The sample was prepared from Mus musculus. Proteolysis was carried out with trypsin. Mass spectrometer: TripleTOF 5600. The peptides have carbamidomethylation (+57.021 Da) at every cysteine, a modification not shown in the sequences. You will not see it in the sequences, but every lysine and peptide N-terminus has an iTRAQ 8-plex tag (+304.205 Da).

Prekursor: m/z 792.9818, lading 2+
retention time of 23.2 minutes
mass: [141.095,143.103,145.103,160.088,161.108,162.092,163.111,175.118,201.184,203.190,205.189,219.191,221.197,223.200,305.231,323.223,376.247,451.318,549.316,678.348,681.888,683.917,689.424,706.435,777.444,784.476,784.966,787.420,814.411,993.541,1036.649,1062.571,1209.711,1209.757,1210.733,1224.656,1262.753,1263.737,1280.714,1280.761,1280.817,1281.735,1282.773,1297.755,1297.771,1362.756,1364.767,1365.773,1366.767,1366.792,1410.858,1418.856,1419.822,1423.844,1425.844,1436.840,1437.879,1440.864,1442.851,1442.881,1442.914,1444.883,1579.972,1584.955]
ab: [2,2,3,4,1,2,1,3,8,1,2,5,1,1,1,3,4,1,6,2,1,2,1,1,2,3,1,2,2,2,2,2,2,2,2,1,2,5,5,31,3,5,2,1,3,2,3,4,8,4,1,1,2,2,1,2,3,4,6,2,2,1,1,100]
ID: AKVEFNIR (very high, 98%)
Mods: only the fixed ones | Theoretical neutral mass: 1583.9609 Da | Intensity explained: 55% | Bond coverage: 5 of 7 | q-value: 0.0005 | Protein: SERPINE1 mRNA-binding protein 1 (Serbp1, Q9CY58) | Protein positions: 301-308 | Taxon: Mus musculus | Observed mass: 1583.949 Da | Residues the ladder does not order: K2-V3, F5-N6
Peak annotations: y1+ = 175.118; y4+ = 549.316; y5+ = 678.348; y7+ = 1209.711; b1+ = 376.247; b4+ = 1036.649; b6+ = 1297.771; b7+ = 1410.858; b6-NH3+ = 1280.761; precursor-NH3++ = 784.476; precursor+ = 1584.955